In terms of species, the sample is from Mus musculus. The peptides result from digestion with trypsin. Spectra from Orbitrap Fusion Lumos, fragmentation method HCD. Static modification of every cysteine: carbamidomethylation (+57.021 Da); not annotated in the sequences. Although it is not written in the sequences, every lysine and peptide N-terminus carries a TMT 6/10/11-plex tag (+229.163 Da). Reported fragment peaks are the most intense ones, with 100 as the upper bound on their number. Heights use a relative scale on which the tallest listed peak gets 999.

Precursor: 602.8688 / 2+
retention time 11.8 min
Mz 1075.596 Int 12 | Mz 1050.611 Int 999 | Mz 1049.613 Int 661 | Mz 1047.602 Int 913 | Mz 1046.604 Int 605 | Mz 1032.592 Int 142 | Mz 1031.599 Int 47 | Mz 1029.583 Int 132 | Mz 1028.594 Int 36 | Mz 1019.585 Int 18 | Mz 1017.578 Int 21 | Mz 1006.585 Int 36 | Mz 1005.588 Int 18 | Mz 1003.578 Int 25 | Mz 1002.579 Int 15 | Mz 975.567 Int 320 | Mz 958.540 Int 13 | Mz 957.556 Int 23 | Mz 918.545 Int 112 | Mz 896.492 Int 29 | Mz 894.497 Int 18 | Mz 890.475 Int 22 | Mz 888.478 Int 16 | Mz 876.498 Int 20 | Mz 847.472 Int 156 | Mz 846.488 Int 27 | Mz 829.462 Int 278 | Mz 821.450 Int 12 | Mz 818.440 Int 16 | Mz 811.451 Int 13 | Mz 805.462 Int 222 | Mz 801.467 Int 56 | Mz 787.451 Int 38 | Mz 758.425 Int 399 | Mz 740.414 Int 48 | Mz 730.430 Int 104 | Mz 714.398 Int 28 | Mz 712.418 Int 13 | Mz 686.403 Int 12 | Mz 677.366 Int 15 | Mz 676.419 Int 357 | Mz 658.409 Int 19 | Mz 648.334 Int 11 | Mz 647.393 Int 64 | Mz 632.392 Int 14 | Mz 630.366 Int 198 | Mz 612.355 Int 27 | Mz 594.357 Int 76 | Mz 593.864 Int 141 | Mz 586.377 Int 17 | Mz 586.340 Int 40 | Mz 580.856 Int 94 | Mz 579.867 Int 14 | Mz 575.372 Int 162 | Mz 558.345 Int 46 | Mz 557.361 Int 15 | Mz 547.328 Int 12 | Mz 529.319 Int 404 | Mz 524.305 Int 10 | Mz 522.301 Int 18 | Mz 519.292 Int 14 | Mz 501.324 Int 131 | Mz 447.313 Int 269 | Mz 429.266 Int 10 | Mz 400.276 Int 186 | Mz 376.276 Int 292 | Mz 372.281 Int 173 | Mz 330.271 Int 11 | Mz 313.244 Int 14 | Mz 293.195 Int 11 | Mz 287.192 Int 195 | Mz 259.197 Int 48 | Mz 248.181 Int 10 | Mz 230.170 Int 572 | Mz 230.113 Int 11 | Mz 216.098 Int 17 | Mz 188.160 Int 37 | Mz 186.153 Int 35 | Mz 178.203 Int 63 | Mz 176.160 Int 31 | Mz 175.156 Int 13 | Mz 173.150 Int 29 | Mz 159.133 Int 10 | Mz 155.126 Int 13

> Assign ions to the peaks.
376.276 [y1], 447.313 [y2], 575.372 [y3], 676.419 [y4], 805.462 [y5], 918.545 [y6], 287.192 [b1], 400.276 [b2], 529.319 [b3], 630.366 [b4], 758.425 [b5], 829.462 [b6], 557.361 [y3-18], 558.345 [y3-17], 658.409 [y4-18], 787.451 [y5-18], 612.355 [b4-18], 740.414 [b5-18], 811.451 [b6-18], 259.197 [a1], 372.281 [a2], 501.324 [a3], 730.430 [a5], 801.467 [a6], 593.864 [p-18^2], 594.357 [p-17^2], 230.170 [tag ion]

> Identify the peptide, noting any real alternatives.
1. GLETQAK - 0.99

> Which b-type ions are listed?
b1, b2, b3, b4, b5 and b6.

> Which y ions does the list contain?
y1, y2, y3, y4, y5 and y6.

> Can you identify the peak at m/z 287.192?
The ion b1 accounts for m/z 287.192: the first residue (G), charge 1+.